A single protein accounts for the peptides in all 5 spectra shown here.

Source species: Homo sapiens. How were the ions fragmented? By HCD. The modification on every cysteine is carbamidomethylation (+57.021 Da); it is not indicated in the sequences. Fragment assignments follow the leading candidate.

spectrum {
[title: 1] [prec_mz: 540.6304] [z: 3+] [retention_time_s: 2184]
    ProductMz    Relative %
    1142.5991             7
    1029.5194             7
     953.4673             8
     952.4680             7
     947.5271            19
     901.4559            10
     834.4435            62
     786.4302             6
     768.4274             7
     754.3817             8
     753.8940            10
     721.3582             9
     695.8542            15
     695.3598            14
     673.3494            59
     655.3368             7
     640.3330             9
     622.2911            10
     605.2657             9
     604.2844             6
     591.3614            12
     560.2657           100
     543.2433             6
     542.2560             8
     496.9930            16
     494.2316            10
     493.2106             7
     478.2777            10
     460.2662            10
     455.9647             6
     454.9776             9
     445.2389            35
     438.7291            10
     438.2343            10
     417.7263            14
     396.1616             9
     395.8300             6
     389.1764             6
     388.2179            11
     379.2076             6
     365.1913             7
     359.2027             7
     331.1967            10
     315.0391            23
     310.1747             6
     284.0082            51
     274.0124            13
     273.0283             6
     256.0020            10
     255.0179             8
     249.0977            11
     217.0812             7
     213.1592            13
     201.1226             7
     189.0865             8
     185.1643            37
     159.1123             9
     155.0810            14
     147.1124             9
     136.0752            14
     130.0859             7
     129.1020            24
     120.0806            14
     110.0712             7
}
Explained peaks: 147.11 y1, 331.20 y3, 388.22 y4, 445.24 y5, 560.27 y6, 673.35 y7, 786.43 y8, 901.46 y9, 1029.52 y10, 1142.60 y11, 640.33 y12 2+, 753.89 y14 2+, 213.16 b2, 478.28 b4, 591.36 b5, 834.44 b7, 417.73 b7 2+, 947.53 b8, 129.10 y1-H2O, 130.09 y1-NH3, 542.26 y6-H2O, 543.24 y6-NH3, 655.34 y7-H2O, 768.43 y8-H2O, 695.36 y13-H2O 2+, 695.85 y13-NH3 2+, 460.27 b4-H2O, 185.16 a2, 155.08 int. GP, 365.19 int. VQH, 379.21 int. QHI, 494.23 int. HIQD, 110.07 imm(H)
Possible peptides:
* IVQHIQDILN(+0.98)GGPSK - almost certain

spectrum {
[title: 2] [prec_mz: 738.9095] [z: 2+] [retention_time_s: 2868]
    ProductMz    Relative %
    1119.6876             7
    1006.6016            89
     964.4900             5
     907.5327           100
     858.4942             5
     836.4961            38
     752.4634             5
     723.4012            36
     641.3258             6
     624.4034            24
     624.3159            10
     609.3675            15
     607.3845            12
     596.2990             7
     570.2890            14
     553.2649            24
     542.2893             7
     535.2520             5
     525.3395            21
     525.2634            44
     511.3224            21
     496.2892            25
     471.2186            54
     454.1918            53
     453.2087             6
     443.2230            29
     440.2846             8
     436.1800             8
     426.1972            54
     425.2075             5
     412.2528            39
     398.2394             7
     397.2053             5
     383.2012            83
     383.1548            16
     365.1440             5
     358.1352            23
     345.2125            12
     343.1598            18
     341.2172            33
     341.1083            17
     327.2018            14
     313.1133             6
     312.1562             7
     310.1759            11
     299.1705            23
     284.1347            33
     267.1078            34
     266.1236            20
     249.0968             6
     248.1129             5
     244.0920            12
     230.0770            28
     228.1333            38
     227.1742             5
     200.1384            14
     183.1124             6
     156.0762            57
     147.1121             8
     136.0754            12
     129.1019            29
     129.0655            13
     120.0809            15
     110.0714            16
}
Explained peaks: 156.08 y1, 284.13 y2, 383.20 y3, 496.29 y4, 609.37 y5, 836.50 y7, 907.53 y8, 1006.60 y9, 1119.69 y10, 129.07 b2, 244.09 b3, 358.14 b4, 471.22 b5, 570.29 b6, 641.33 b7, 266.12 y2-H2O, 267.11 y2-NH3, 341.11 b4-NH3, 453.21 b5-H2O, 454.19 b5-NH3, 553.26 b6-NH3, 443.22 a5, 542.29 a6, 200.14 int. NL-CO, 227.17 int. LI, 228.13 int. NL, 230.08 int. DN, 299.17 int. AIN, 327.20 int. NLV, 341.22 int. INL, 343.16 int. DNL, 398.24 int. NLVA, 412.25 int. AINL, 440.28 int. NLIV, 110.07 imm(H)
Possible peptides:
* GADNLVAINLIVQH - almost certain

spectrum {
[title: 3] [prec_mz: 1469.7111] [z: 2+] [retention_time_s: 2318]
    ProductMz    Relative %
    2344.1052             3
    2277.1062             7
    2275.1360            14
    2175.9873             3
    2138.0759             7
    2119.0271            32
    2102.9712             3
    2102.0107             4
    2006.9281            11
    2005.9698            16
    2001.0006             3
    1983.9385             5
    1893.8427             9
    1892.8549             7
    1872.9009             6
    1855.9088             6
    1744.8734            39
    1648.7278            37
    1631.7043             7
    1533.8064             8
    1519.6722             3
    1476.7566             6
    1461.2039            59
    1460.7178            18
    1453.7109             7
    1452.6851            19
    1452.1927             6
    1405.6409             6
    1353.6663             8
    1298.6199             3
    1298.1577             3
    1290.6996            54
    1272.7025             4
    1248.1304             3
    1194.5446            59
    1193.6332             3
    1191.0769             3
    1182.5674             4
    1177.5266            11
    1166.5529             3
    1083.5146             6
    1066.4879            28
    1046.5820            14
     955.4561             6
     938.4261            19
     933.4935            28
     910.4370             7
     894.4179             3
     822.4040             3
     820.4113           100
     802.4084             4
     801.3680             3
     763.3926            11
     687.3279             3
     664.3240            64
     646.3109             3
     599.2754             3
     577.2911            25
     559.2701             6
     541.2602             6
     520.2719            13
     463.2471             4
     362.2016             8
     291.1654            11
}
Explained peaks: 291.17 y3, 362.20 y4, 463.25 y5, 520.27 y6, 577.29 y7, 664.32 y8, 763.39 y9, 820.41 y10, 933.49 y11, 1046.58 y12, 1193.63 y13, 1290.70 y14, 1476.76 y16, 1533.81 y17, 1744.87 y19, 2001.00 y21, 2138.08 y22, 559.27 b5, 687.33 b6, 801.37 b7, 938.43 b8, 1066.49 b9, 1194.54 b10, 1405.64 b12, 1519.67 b14, 1648.73 b15, 1892.85 b17, 2119.03 b19, 646.31 y8-H2O, 802.41 y10-H2O, 1272.70 y14-H2O, 1855.91 y20-NH3, 541.26 b5-H2O, 1177.53 b10-NH3, 1631.70 b15-NH3, 2102.01 b19-NH3, 2344.11 b22-H2O, 910.44 a8, 1166.55 a10, 1460.72 prec-H2O 2+, 1461.20 prec-NH3 2+, 1893.84 b17 isotope
Possible peptides:
* SEQTLQNHQQPNGGEPFLIGVSGGTASGK - almost certain

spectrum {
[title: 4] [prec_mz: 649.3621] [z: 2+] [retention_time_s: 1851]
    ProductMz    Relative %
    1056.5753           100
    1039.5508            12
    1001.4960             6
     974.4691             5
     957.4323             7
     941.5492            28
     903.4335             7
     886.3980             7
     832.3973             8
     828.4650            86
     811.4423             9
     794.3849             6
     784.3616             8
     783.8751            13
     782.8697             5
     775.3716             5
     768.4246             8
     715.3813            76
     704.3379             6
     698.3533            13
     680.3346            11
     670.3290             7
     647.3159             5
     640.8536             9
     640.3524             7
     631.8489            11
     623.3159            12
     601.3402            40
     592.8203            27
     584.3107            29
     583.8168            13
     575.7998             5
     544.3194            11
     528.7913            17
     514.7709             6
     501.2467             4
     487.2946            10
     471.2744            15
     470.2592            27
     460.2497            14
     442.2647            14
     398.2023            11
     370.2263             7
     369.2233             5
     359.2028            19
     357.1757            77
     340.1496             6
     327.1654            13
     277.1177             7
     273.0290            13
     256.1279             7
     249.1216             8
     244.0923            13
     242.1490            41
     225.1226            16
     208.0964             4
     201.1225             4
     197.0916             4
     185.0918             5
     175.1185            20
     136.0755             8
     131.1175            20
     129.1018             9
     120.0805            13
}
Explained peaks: 175.12 y1, 487.29 y4, 544.32 y5, 601.34 y6, 715.38 y7, 828.47 y8, 941.55 y9, 471.27 y9 2+, 1056.58 y10, 528.79 y10 2+, 592.82 y11 2+, 242.15 b2, 357.18 b3, 470.26 b4, 584.31 y6-NH3, 698.35 y7-NH3, 1039.55 y10-NH3, 583.82 y11-H2O 2+, 225.12 b2-NH3, 340.15 b3-NH3, 442.26 a4, 640.35 prec-H2O 2+, 640.85 prec-NH3 2+, 185.09 int. PS, 244.09 int. QD
Possible peptides:
* IQDILNGGPSKR - almost certain

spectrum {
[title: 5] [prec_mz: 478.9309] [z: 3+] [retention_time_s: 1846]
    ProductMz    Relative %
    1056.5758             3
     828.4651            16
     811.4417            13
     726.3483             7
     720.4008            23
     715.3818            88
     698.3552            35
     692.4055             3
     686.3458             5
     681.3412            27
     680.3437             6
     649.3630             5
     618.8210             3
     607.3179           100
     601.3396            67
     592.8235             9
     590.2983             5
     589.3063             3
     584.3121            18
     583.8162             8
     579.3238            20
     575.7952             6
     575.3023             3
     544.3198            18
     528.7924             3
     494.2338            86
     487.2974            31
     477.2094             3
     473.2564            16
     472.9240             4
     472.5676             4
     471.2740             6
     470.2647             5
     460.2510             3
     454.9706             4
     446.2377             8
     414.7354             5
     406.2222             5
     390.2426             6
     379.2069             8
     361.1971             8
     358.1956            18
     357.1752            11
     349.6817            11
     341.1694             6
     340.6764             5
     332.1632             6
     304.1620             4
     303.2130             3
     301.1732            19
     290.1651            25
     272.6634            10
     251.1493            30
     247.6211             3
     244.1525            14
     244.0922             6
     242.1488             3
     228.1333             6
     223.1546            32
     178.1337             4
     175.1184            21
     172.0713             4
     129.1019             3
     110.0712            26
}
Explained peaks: 175.12 y1, 303.21 y2, 390.24 y3, 487.30 y4, 244.15 y4 2+, 544.32 y5, 272.66 y5 2+, 601.34 y6, 301.17 y6 2+, 715.38 y7, 358.20 y7 2+, 828.47 y8, 414.74 y8 2+, 471.27 y9 2+, 1056.58 y10, 528.79 y10 2+, 592.82 y11 2+, 649.36 y12 2+, 251.15 b2, 379.21 b3, 494.23 b4, 247.62 b4 2+, 607.32 b5, 304.16 b5 2+, 720.40 b6, 446.24 b8 2+, 584.31 y6-NH3, 698.36 y7-NH3, 349.68 y7-NH3 2+, 811.44 y8-NH3, 406.22 y8-NH3 2+, 583.82 y11-H2O 2+, 361.20 b3-H2O, 477.21 b4-NH3, 589.31 b5-H2O, 223.15 a2, 579.32 a5, 692.41 a6, 472.92 prec-H2O 3+, 473.26 prec-NH3 3+, 172.07 int. NG, 228.13 int. LN, 242.15 int. IQ, 244.09 int. QD, 357.18 int. IQD, 110.07 imm(H)
Possible peptides:
* HIQDILNGGPSKR - almost certain

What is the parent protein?
Uridine-cytidine kinase 2 (UCK2, Q9BZX2).

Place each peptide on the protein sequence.
SEQTLQNHQQPNGGEPFLIGVSGGTASGK (5-33), GADNLVAINLIVQH (211-224), IVQHIQDILNGGPSK (221-235), HIQDILNGGPSKR (224-236), IQDILNGGPSKR (225-236).

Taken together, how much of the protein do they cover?
They account for 55 of the protein's 261 residues (21%).